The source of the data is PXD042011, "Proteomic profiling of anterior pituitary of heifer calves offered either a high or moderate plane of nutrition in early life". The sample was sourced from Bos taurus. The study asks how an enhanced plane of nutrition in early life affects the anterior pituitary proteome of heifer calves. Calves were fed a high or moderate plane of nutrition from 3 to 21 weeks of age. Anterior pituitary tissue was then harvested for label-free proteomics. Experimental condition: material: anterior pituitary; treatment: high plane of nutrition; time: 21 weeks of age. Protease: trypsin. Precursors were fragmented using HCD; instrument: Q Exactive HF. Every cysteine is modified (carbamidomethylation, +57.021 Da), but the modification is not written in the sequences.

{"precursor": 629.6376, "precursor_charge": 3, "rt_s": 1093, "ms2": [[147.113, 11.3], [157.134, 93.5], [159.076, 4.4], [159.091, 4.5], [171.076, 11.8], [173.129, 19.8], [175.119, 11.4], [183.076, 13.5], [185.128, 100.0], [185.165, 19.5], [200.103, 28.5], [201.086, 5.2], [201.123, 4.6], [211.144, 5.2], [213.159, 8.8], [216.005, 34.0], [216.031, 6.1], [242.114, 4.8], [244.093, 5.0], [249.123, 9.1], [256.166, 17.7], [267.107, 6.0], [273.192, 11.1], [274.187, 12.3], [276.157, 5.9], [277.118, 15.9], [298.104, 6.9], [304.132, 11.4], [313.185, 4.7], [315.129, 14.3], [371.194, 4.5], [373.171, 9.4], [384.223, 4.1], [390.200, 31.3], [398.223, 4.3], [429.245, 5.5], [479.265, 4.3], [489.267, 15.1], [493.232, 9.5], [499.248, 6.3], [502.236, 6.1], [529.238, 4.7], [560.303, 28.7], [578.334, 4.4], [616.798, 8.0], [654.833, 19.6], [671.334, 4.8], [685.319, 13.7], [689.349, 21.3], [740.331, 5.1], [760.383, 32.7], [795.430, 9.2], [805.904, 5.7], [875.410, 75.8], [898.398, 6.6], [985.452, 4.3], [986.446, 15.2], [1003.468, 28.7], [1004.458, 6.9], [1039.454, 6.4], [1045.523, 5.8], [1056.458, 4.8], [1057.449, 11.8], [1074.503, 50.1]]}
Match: FELQHGTEEQREEVR [very high, 99%]
Chemical formula: C79H123N25O29
Calculated mass: 1885.8919 Da
Precursor error: -0.5 ppm
Bonds covered: 7 of 14
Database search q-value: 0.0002
Taxon: Bos taurus
Observed mass: 1885.891 Da
Stretches of unproven order: F1-E2, G6-T7, E8-E13
Identified fragments: 175.12 y1 | 249.12 a2 | 274.19 y2 | 277.12 b2 | 390.20 b3 | 616.80 y10^2 | 685.32 y11^2 | 805.90 y13^2 | 1074.50 y8
Probable co-eluting peptide: ALAQDAEAVNEK/2 at m/z 629.82, with 147.11 y1 | 185.13 b2 | 256.17 b3 | 276.16 y2 | 384.22 b4 | 489.27 y4 | 499.25 b5 | 560.30 y5 | 689.35 y6 | 760.38 y7 | 875.41 y8 | 1003.47 y9